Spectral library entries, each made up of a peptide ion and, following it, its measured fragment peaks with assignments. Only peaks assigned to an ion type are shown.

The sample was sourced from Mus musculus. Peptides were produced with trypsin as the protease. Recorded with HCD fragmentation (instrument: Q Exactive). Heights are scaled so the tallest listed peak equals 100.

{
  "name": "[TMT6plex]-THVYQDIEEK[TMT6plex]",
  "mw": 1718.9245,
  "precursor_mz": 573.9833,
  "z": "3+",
  "mz": [101.07, 102.06, 110.07, 136.08, 230.17, 234.64, 244.09, 284.18, 292.13, 331.22, 365.71, 376.28, 407.16, 429.74, 440.28, 450.27, 468.28, 487.25, 487.31, 505.32, 539.35, 567.35, 616.35, 634.36, 730.41, 747.44, 862.47, 972.52, 973.50],
  "rel": [13, 15, 40, 89, 75, 10, 11, 8, 11, 22, 9, 51, 9, 9, 13, 9, 100, 20, 12, 31, 14, 50, 11, 33, 13, 9, 9, 4, 10],
  "ion": ["imm. Q", "imm. E", "imm. H", "imm. Y", "whole tag", "b2 2+", "int QD", "b3 2+", "int YQ", "b1", "b4 2+", "y1", "int YQD", "b5 2+", "a2", "b2-H2O", "b2", "b6 2+", "y2-H2O", "y2", "a3", "b3", "y3-H2O", "y3", "b4", "y4", "y5", "y6-H2O", "b6"]
}
Confidence: firm

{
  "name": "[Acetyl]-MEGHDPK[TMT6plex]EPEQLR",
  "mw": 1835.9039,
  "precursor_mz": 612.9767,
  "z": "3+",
  "mz": [102.06, 104.05, 110.07, 112.09, 146.06, 158.09, 174.06, 175.12, 230.17, 288.20, 303.10, 306.12, 310.12, 324.13, 355.16, 416.26, 439.16, 469.19, 497.18, 564.83, 584.36, 604.35, 604.85, 625.33, 642.36, 670.87, 671.37, 771.40, 810.46, 938.52],
  "rel": [30, 25, 100, 7, 35, 17, 26, 65, 54, 6, 6, 15, 19, 9, 15, 22, 13, 13, 8, 6, 35, 7, 7, 6, 71, 10, 12, 7, 8, 7],
  "ion": ["imm. E", "imm. M", "imm. H", "imm. R-NH3", "a1", "y1-NH3", "b1", "y1", "whole tag", "y2", "b2", "int EGH-H2O", "int GHD", "int EGH", "int PEQ", "y3", "int EGHD", "a4", "b4", "y7 2+", "int PK[TMT6plex]E", "y8-H2O 2+", "y8-H2O 2+ isotope", "y5-NH3", "y5", "y9 2+", "y9 2+ isotope", "y6", "int PK[TMT6plex]EPE", "int PK[TMT6plex]EPEQ"]
}
Confidence: firm

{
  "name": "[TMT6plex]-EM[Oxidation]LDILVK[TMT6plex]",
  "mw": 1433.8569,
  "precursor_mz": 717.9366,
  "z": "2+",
  "mz": [230.17, 331.22, 359.21, 376.28, 442.25, 475.34, 506.25, 555.33, 588.43, 670.36, 685.94, 701.51, 734.36, 783.45, 816.54, 847.44, 896.53, 929.62, 960.53, 995.60, 1012.66],
  "rel": [77, 22, 29, 53, 16, 24, 5, 7, 18, 58, 100, 26, 6, 16, 7, 3, 19, 4, 2, 10, 9],
  "ion": ["whole tag", "a1", "b1", "y1", "b2-CH4SO", "y2", "b2", "b3-CH4SO", "y3", "b4-CH4SO", "p-CH4SO 2+", "y4", "b4", "b5-CH4SO", "y5", "b5", "b6-CH4SO", "y6", "b6", "b7-CH4SO", "y7-CH4SO"]
}
Confidence: firm